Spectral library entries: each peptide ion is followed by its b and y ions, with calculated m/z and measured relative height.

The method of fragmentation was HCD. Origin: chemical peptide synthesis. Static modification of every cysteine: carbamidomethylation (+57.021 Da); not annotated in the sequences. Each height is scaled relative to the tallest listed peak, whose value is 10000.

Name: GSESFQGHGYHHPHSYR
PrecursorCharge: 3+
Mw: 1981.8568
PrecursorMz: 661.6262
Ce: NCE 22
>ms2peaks
662.776 10000 (b12^2)
659.326 5933 (y5)
674.308 4751 (y11^2)
738.337 3542 (y12^2)
855.388 3481 (y14^2)
811.872 2686 (y13^2)
398.696 2170 (y6^2)
645.797 1632 (y10^2)
577.268 1353 (y9^2)
330.167 1282 (y5^2)
1187.486 972 (b11)
919.909 798 (y15^2)
145.061 668 (b2)

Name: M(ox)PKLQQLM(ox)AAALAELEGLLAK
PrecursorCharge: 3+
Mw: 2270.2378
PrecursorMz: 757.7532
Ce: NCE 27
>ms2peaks
943.546 10000 (y9)
608.315 7910 (b11^2)
572.796 6958 (b10^2)
872.509 5405 (y8)
1127.667 5381 (y11)
537.278 4905 (b9^2)
1056.630 4780 (y10)
664.857 3149 (b12^2)
630.382 2703 (y6)
501.759 2583 (b8^2)
743.466 2446 (y7)
1269.741 2273 (y13)
501.340 2153 (y5)
1198.704 1860 (y12)
700.375 1847 (b13^2)
147.113 1549 (y1)
218.150 1506 (y2)
331.234 1370 (y3)
855.476 1274 (b7)
764.897 1202 (b14^2)
1215.622 1126 (b11)
742.392 978 (b6)
1416.777 915 (y14)
1144.585 743 (b10)
428.241 680 (b7^2)
444.318 650 (y4)
486.274 500 (b4)
1063.073 486 (b20^2)
1002.511 448 (b8)
614.333 446 (b5)
371.699 441 (b6^2)
821.439 407 (b15^2)
1528.786 343 (b14)

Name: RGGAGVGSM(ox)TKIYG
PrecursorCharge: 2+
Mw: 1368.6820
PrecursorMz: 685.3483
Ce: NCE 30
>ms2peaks
566.301 10000 (b12^2)
890.415 2744 (b10)
647.832 2720 (b13^2)
789.367 1891 (b9)
509.759 1343 (b11^2)
1018.510 1263 (b11)
498.278 1051 (b6)
642.332 621 (b8)
239.103 581 (y2)
555.300 489 (b7)
872.418 399 (y8)
352.187 385 (y3)
445.711 373 (b10^2)
480.282 309 (y4)
342.188 251 (b4)
550.276 225 (y11^2)
395.187 175 (b9^2)
399.210 150 (b5)
436.713 133 (y8^2)
1131.594 116 (b12)
581.329 93 (y5)
278.154 69 (b7^2)

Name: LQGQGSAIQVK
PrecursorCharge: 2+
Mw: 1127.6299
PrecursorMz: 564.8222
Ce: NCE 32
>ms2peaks
887.495 10000 (y9)
242.150 4868 (b2)
702.414 3306 (y7)
147.113 2455 (y1)
374.240 1353 (y3)
487.324 1116 (y4)
246.181 887 (y2)
299.171 814 (b3)
645.393 725 (y6)
558.361 631 (y5)

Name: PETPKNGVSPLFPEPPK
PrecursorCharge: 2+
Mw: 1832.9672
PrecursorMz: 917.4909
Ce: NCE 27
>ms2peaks
341.218 10000 (y3)
753.919 7012 (y14^2)
804.443 4219 (y15^2)
1493.763 3723 (b14)
567.314 3628 (y5)
1267.668 3345 (b12)
1011.551 2532 (y9)
1167.641 2233 (y11)
1506.832 2186 (y14)
328.150 2039 (b3)
1281.684 1847 (y12)
924.519 1802 (y8)
823.431 1443 (b8)
227.103 1267 (b2)
244.166 1141 (y2)
910.463 906 (b9)
714.382 780 (y6)
705.393 739 (y13^2)
667.341 620 (b6)
1120.600 578 (b11)
795.912 476 (b15^2)
868.965 439 (y16^2)
553.298 411 (b5)
147.113 396 (y1)
1110.619 367 (y10)
634.338 330 (b12^2)
747.385 267 (b14^2)
1409.779 258 (y13)
470.261 244 (y4)

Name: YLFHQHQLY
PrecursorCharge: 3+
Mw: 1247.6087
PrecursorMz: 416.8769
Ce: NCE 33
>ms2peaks
182.081 10000 (y1)
413.204 3779 (y6^2)
826.399 3350 (b6)
277.155 2739 (b2)
413.703 2673 (b6^2)
689.341 2585 (b5)
295.165 1661 (y2)
477.733 1472 (b7^2)
561.282 1250 (b4)
486.738 1051 (y7^2)
560.283 643 (y4)
825.400 599 (y6)
543.280 533 (y8^2)
424.223 434 (b3)

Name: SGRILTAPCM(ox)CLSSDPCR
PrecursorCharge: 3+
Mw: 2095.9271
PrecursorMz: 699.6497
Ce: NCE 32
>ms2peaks
432.202 10000 (y3)
699.415 6831 (b7)
721.293 5015 (y6)
994.408 1753 (y8)
834.377 1699 (y7)
175.119 1658 (y1)
628.378 1453 (b6)
634.261 1381 (y5)
956.498 1041 (b9)
527.330 940 (b5)
1141.443 542 (y9)
547.229 501 (y4)
1103.534 467 (b10)
301.162 403 (b3)
632.286 402 (b11^2)
478.753 312 (b9^2)
398.737 245 (b8^2)
335.150 234 (y2)
552.270 180 (b10^2)

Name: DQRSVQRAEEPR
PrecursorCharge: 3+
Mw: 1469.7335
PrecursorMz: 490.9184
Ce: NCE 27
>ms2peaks
600.292 10000 (b10^2)
272.172 7071 (y2)
601.294 1083 (y5)
586.294 842 (b5)
536.281 582 (y9^2)
535.771 455 (b9^2)
175.119 316 (y1)
471.249 225 (b8^2)
435.731 193 (b7^2)
648.818 143 (b11^2)
401.214 140 (y3)
530.257 90 (y4)
244.093 74 (b2)

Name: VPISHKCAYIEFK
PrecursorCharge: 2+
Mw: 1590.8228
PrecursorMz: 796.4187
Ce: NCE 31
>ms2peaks
746.884 10000 (y12^2)
294.181 5977 (y2)
641.816 3442 (y10^2)
1282.625 2915 (y10)
1058.534 2869 (y8)
197.128 2344 (b2)
1298.656 2294 (b11)
147.113 2161 (y1)
423.224 1895 (y3)
930.439 1750 (y7)
649.832 1727 (b11^2)
1169.614 1681 (b10)
1195.593 1394 (y9)
723.366 1240 (b12^2)
1056.530 1174 (b9)
536.308 1115 (y4)
598.300 1110 (y9^2)
662.398 995 (b6)
1395.709 994 (y11)
397.245 966 (b4)
534.303 941 (b5)
770.408 748 (y6)
698.358 732 (y11^2)
1445.725 676 (b12)
893.466 597 (b8)
585.310 564 (b10^2)